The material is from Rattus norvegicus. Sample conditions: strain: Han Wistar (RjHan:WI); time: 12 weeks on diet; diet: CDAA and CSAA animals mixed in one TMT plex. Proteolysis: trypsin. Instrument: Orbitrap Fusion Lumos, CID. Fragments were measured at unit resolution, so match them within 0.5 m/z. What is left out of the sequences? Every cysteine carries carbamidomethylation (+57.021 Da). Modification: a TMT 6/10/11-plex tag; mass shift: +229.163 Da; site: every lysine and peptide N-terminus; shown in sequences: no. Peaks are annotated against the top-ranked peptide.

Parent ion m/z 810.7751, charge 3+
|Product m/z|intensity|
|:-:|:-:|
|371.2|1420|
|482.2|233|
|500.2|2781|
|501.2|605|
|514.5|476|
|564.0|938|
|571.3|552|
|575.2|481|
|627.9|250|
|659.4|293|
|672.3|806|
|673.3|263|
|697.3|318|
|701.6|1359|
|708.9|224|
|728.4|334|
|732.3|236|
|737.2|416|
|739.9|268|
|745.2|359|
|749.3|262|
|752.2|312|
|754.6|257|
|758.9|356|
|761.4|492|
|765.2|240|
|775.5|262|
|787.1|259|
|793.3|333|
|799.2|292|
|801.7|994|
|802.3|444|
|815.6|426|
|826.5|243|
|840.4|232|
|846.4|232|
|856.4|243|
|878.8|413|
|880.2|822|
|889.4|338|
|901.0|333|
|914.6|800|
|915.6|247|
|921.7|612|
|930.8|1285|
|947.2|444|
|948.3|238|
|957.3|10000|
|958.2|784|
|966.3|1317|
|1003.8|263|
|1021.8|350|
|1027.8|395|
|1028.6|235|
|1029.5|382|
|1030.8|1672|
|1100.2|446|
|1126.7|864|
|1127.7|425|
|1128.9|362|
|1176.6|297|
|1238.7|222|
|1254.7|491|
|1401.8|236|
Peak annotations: b15-H2O^2 (957.3) | y4 (500.2) | b16^2 (1030.8) | y3 (371.2) | b10^2 (701.6) | b15^2 (966.3) | b14^2 (930.8) | y7 (801.7) | b8^2 (564.0) | b8 (1126.7) | b13^2 or y15^2 (880.2) | y6 or b4 (672.3) | y4+i (501.2) | y5 (571.3) | b9 (1254.7) | b3 (575.2) | b8+i (1127.7) | y9 (1029.5) | y10 (1176.6) | b9^2 (627.9) | b10 (1401.8)
First choice: MLTPLELVQFDIETAEPVR
Reliability: 99%
Modified residues: only the fixed ones | Calculated monoisotopic mass: 2429.3079 Da | Matched intensity: 65% | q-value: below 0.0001 | Protein: Long-chain fatty acid transport protein 5 (Slc27a5, Q9ES38) | Precursor neutral mass: 2429.303 Da